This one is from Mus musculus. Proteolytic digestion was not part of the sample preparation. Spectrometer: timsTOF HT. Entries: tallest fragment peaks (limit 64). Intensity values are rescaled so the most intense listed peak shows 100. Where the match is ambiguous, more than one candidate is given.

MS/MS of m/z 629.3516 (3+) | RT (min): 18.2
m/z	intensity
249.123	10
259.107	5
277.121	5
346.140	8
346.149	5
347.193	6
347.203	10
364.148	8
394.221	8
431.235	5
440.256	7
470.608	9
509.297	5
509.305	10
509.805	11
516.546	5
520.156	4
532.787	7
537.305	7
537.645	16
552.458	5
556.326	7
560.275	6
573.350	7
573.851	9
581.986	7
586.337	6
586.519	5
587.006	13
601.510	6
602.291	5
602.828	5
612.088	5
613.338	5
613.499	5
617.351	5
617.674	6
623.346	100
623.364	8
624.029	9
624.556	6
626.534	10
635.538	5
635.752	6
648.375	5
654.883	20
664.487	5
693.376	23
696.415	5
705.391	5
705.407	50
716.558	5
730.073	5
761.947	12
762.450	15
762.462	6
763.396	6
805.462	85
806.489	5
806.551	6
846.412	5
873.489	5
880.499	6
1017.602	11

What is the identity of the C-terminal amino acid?
Glycine, G.

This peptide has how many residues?
The peptide has 17 residues.

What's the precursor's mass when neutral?
Take the m/z, subtract 1.00728, multiply what remains by 3, and you get 1885.033 Da.

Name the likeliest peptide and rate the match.
EFSITYKPVKHGRPGIG (confidence 99%)

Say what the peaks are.
249.123 a2
259.107 b2-H2O
277.121 b2
346.140 b3-H2O
347.193 y7²⁺
364.148 b3
509.305 y10²⁺
509.805 y10²⁺+i
556.326 y6
560.275 b5-H2O
573.350 y11²⁺
573.851 y11²⁺+i
586.337 y16³⁺
623.346 parent-H2O³⁺
654.883 y12²⁺
693.376 y7
705.407 y13²⁺
761.947 y14²⁺
762.450 y14²⁺+i
805.462 y15²⁺
1017.602 y10